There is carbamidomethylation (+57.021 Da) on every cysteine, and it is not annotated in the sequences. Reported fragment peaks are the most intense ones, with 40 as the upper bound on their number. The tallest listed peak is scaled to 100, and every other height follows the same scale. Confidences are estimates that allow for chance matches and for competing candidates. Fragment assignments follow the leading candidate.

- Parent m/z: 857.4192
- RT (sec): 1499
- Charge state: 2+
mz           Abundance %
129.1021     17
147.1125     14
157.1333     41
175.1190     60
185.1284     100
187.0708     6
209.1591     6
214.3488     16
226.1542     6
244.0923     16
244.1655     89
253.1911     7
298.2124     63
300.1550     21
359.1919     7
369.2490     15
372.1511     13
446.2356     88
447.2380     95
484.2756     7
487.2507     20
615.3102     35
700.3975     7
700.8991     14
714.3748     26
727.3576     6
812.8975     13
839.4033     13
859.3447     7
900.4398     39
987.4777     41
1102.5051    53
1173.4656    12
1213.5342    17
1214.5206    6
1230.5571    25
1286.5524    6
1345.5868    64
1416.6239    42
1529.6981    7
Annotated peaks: 147.11 y1 | 244.17 y2 | 359.19 y3 | 487.25 y4 | 615.31 y5 | 714.37 y6 | 900.44 y8 | 987.48 y9 | 1102.51 y10 | 1230.56 y11 | 1345.59 y12 | 1416.62 y13 | 1529.70 y14 | 185.13 b2 | 298.21 b3 | 369.25 b4 | 484.28 b5 | 727.36 b7 | 129.10 y1-H2O | 226.15 y2-H2O | 1213.53 y11-NH3 | 812.90 y15-H2O 2+ | 157.13 a2 | 187.07 int. AN[+0.9840] | 244.09 int. N[+0.9840]Q | 300.16 int. LAN[+0.9840] | 372.15 int. QQD
Matches:
1) ALLAN[+0.9840]QDSGEVQQDPK (high)
Modified residues: deamidation on N5; Elemental formula: C71H116N20O29; Calculated monoisotopic mass: 1712.8217 Da; Error: +1.2 ppm; Share of listed intensity explained: 71%; Cleavages seen: 13 of 15; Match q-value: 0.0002; From protein: Serine--tRNA ligase, mitochondrial (SARS2, Q9NP81); Residues: 119-134; Organism: Homo sapiens; Neutral mass: 1712.824 Da; Order not fixed by the main ion series: A1-L2, G9-E10

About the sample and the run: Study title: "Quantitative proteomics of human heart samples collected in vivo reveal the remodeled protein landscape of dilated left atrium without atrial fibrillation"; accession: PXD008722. The sample derives from Homo sapiens. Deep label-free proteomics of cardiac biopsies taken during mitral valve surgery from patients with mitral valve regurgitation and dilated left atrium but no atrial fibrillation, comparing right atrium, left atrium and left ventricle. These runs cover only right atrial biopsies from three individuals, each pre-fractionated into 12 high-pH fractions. Experimental condition: material: right atrium biopsy; clinical group: mitral valve regurgitation; fraction: 7. Digestion of the proteins employed trypsin. Tandem mass spectra were obtained on Q Exactive by means of HCD fragmentation.